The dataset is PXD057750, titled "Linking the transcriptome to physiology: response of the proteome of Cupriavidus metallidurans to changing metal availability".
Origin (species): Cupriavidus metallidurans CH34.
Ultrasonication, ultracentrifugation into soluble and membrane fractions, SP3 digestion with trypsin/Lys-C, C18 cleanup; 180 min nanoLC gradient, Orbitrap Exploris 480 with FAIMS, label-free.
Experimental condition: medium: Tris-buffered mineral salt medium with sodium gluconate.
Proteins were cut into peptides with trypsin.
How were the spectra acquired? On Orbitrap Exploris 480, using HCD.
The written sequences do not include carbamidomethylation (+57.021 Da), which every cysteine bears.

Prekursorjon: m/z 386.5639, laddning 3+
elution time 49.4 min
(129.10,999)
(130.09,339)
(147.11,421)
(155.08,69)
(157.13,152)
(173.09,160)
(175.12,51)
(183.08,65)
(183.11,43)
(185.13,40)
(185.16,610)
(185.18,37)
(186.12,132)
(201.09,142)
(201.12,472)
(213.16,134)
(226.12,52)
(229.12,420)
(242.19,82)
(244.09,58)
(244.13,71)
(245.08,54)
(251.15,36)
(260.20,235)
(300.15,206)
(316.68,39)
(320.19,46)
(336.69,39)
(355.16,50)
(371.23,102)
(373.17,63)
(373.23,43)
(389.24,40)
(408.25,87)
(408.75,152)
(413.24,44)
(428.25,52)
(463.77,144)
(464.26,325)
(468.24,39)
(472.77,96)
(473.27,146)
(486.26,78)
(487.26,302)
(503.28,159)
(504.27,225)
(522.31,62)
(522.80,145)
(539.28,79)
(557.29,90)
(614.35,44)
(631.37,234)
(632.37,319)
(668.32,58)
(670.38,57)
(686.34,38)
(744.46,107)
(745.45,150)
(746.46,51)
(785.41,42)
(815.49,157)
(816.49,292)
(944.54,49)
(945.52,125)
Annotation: 129.10 y1-H2O, 130.09 y1-NH3, 147.11 y1, 185.16 a2, 213.16 b2, 316.68 y6++, 408.75 y8++, 413.24 int. ELAV, 464.26 y9-H2O++, 473.27 y9++, 614.35 y6-H2O, 632.37 y6, 816.49 y8, 945.52 y9
Sequences that fit:
#1 VIELAVGDLTK [0.70]
#2 VIEALVGDLTK [0.15]
#3 VIELAVGDTLK [0.05]
These differ by one swap of neighbours.
Measured neutral mass: 1156.670 Da